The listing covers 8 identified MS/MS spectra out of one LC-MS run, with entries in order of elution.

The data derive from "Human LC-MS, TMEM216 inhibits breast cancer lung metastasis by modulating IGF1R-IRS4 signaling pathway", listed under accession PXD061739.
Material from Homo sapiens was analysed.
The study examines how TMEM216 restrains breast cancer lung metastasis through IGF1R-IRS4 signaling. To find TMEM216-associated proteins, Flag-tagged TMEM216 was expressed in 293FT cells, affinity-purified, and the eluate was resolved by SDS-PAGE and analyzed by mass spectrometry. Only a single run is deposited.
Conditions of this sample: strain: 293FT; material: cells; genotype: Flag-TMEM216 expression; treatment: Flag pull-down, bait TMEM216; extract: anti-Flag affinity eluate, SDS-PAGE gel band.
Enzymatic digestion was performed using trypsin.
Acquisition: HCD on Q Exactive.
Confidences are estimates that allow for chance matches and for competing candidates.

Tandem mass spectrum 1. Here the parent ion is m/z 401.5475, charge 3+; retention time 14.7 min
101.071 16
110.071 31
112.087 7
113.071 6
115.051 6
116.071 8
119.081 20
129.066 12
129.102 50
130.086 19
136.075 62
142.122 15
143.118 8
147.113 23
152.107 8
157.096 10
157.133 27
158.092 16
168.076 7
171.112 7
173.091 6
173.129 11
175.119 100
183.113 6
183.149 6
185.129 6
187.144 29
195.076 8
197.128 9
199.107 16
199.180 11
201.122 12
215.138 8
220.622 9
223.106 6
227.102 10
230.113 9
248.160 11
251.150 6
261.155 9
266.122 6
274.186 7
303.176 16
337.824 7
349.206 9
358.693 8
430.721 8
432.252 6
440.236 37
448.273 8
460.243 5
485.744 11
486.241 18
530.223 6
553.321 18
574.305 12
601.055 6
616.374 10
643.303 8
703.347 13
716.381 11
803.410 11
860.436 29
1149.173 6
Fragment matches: 175.12 [y_1]; 303.18 [y_2]; 440.24 [y_3]; 220.62 [y_3(2+)]; 553.32 [y_4]; 716.38 [y_5]; 358.69 [y_5(2+)]; 803.41 [y_6]; 860.44 [y_7]; 430.72 [y_7(2+)]; 215.14 [b_2]; 158.09 [y_1-NH3]; 485.74 [y_8-H2O(2+)]; 486.24 [y_8-NH3(2+)]; 197.13 [b_2-H2O]; 187.14 [a_2]; 230.11 [internal TQ]; 251.15 [internal LH]; 266.12 [internal HQ]; 101.07 [imm. Q]; 110.07 [imm. H]; 112.09 [imm. R-NH3]; 136.08 [imm. Y]
Interpretation: LTQGSYLHQR, secure, 99%
Cleavages seen: 8 of 9 | Cleavage: one end was not made by the enzyme

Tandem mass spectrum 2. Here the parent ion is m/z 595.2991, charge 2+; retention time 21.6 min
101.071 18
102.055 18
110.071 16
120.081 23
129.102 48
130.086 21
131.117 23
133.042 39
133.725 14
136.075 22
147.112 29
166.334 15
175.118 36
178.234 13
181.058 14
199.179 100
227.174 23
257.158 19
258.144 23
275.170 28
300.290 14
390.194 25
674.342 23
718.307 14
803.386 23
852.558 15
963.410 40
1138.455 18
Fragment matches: 147.11 [y_1]; 275.17 [y_2]; 390.19 [y_3]; 674.34 [y_6]; 803.39 [y_7]; 963.41 [y_8]; 227.17 [b_2]; 129.10 [y_1-H2O]; 130.09 [y_1-NH3]; 257.16 [y_2-H2O]; 258.14 [y_2-NH3]; 199.18 [a_2]; 101.07 [imm. Q]; 102.06 [imm. E]; 133.04 [imm. C(cam)]
Interpretation: ILC(+57.02)EGNLDQK, secure, 99%
Cleavages seen: 6 of 9 | Cleavage: one end was not made by the enzyme

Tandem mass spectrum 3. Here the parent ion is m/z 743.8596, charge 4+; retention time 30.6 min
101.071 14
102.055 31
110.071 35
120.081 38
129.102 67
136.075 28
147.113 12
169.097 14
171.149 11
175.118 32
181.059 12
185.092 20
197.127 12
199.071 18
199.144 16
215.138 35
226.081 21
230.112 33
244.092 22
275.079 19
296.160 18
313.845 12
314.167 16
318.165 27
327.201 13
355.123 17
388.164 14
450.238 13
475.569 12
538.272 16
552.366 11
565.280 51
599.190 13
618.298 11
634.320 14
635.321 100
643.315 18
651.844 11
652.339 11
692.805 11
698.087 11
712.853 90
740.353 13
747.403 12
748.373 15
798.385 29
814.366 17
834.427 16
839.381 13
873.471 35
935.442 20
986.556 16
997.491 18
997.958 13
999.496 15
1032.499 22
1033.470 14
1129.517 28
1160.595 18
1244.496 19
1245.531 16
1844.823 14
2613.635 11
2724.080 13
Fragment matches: 175.12 [y_1]; 538.27 [y_4]; 635.32 [y_5]; 318.17 [y_5(2+)]; 798.39 [y_6]; 935.44 [y_7]; 1032.50 [y_8]; 565.28 [y_9(2+)]; 712.85 [y_12(2+)]; 475.57 [y_12(3+)]; 748.37 [y_13(2+)]; 244.09 [b_2]; 618.30 [y_5-NH3]; 226.08 [b_2-H2O]; 355.12 [b_3-H2O]; 599.19 [b_5-H2O]; 814.37 [b_14-NH3(2+)]; 102.06 [a_1]; 169.10 [internal AP]; 296.16 [internal PPT]; 110.07 [imm. H]; 120.08 [imm. F]; 136.08 [imm. Y]
Interpretation: ENEEDLKDKLDFAPPTPPHYPPHER with an M+1 precursor, probable, 90%
Cleavages seen: 10 of 24

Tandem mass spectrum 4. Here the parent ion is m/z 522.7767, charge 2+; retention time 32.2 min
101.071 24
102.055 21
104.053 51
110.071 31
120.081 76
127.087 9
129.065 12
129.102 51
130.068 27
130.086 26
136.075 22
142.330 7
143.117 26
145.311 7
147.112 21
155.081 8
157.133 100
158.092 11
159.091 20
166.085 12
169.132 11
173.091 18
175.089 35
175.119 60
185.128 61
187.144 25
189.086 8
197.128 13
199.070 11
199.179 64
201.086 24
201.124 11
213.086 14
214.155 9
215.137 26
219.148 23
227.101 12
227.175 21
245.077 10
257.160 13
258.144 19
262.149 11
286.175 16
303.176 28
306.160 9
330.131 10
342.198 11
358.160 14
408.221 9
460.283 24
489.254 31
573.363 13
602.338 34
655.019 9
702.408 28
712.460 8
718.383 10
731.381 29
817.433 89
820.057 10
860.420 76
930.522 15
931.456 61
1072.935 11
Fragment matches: 175.12 [y_1]; 303.18 [y_2]; 489.25 [y_3]; 602.34 [y_4]; 731.38 [y_5]; 860.42 [y_6]; 931.46 [y_7]; 185.13 [b_2]; 158.09 [y_1-NH3]; 157.13 [a_2]; 286.18 [a_3]; 101.07 [imm. Q]; 102.06 [imm. E]; 159.09 [imm. W]
Interpretation: LAEELWQR, secure, 99%
Cleavages seen: 7 of 7 | Cleavage: one end was not made by the enzyme

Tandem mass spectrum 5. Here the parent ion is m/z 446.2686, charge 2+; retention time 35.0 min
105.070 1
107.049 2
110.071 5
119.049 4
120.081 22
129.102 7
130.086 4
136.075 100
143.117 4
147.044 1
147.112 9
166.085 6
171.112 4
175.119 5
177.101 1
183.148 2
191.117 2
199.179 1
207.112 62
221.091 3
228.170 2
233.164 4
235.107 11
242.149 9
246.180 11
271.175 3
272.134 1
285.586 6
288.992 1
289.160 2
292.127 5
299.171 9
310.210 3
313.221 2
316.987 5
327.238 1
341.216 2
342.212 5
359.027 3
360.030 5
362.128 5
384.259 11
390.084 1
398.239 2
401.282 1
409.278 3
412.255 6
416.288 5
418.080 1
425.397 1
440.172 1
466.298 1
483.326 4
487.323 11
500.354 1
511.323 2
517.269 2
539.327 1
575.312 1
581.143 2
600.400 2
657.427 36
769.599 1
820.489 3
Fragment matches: 147.11 [y_1]; 246.18 [y_2]; 416.29 [y_4]; 487.32 [y_5]; 600.40 [y_6]; 657.43 [y_7]; 820.49 [y_8]; 235.11 [b_2]; 292.13 [b_3]; 129.10 [y_1-H2O]; 130.09 [y_1-NH3]; 228.17 [y_2-H2O]; 207.11 [a_2]; 143.12 [internal GL-CO]; 171.11 [internal GL]; 221.09 [internal YG]; 242.15 [internal GLA]; 299.17 [internal GLAG]; 341.22 [internal AGLV]; 136.08 [imm. Y]
Interpretation: AYGLAGLVK, secure, 99%
Cleavages seen: 7 of 8 | Cleavage: one end was not made by the enzyme

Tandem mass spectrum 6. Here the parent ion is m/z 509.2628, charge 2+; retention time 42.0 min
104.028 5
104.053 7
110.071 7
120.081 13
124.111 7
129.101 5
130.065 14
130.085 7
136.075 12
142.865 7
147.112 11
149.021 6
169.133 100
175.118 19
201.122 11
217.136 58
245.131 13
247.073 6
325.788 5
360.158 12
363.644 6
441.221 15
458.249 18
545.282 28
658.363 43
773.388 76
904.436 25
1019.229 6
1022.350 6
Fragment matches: 175.12 [y_1]; 458.25 [y_3]; 545.28 [y_4]; 658.36 [y_5]; 773.39 [y_6]; 904.44 [y_7]; 245.13 [b_2]; 360.16 [b_3]; 441.22 [y_3-NH3]; 217.14 [a_2]; 201.12 [internal LS]; 247.07 [internal MD]; 104.05 [imm. M]
Interpretation: LMDLSPWR, secure, 99%
Cleavages seen: 6 of 7 | Cleavage: one end was not made by the enzyme

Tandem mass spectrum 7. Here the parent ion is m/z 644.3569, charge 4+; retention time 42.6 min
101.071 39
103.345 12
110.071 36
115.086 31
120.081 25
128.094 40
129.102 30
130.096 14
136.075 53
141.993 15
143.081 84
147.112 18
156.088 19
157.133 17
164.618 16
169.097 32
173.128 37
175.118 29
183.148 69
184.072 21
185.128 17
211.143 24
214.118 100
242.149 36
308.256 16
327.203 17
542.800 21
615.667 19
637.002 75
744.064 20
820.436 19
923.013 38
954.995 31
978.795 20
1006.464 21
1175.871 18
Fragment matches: 175.12 [y_1]; 542.80 [y_10(2+)]; 820.44 [y_15(2+)]; 637.00 [y_18(3+)]; 143.08 [b_2]; 214.12 [b_3]; 327.20 [b_4]; 115.09 [a_2]; 157.13 [internal AL-CO]; 169.10 [internal PA]; 183.15 [internal PL-CO]; 185.13 [internal AL]; 211.14 [internal PL]; 242.15 [internal LQ]; 101.07 [imm. Q]; 110.07 [imm. H]; 136.08 [imm. Y]
Interpretation: AAALQPLPATHAALYHGM(+15.99)ALALLSR with an M+1 precursor, probable, 90%
Cleavages seen: 7 of 24

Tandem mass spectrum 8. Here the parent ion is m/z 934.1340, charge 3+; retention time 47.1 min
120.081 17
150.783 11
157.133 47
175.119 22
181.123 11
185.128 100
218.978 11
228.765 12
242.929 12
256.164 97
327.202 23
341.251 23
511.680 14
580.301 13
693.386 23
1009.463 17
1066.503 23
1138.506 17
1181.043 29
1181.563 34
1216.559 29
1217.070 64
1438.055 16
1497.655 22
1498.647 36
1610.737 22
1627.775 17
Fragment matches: 175.12 [y_1]; 580.30 [y_4]; 693.39 [y_5]; 1138.51 [y_9]; 1497.66 [y_12]; 1610.74 [y_13]; 1009.46 [y_17(2+)]; 1181.04 [y_20(2+)]; 1216.56 [y_21(2+)]; 185.13 [b_2]; 256.16 [b_3]; 157.13 [a_2]; 327.20 [internal AAIA]; 1217.07 [y_21(2+) isotope]; 1498.65 [y_12 isotope]
Interpretation: LAAIATELAQAHIC(+57.02)QASENDLYLER, probable, 90%
Cleavages seen: 11 of 24 | Cleavage: one end was not made by the enzyme